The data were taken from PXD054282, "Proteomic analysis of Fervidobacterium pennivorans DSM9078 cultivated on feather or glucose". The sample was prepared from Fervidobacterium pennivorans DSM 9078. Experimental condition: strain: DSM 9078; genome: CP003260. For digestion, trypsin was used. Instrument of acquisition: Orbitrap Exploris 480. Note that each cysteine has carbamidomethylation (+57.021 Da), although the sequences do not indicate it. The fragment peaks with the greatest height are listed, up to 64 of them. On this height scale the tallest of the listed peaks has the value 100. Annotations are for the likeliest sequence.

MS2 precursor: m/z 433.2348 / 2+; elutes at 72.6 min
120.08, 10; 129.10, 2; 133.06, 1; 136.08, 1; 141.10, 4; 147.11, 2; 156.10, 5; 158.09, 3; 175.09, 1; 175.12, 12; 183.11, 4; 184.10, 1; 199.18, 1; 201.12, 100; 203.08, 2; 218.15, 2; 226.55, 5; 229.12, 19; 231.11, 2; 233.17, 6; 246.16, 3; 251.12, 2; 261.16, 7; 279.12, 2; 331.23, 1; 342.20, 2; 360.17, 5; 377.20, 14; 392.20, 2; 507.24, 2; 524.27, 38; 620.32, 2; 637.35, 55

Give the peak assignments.
201.12 is a2, 637.35 is y5, 524.27 is y4, 229.12 is b2, 377.20 is y3, 175.12 is y1, 120.08 is F immonium, 261.16 is internal LF, 233.17 is internal LF-CO, 360.17 is y3-NH3, 246.16 is y2, 158.09 is y1-NH3, 507.24 is y4-NH3, 251.12 is internal FM-CO, 342.20 is b3, 203.08 is internal MA, 279.12 is internal FM, 392.20 is internal LFM, 175.09 is internal MA-CO

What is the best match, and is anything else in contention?
DILFMAR (near certain, 99%)

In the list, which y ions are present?
y1, y2, y3, y4 and y5.

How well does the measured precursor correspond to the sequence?
Theoretical m/z 433.2337; mass error +2.6 ppm.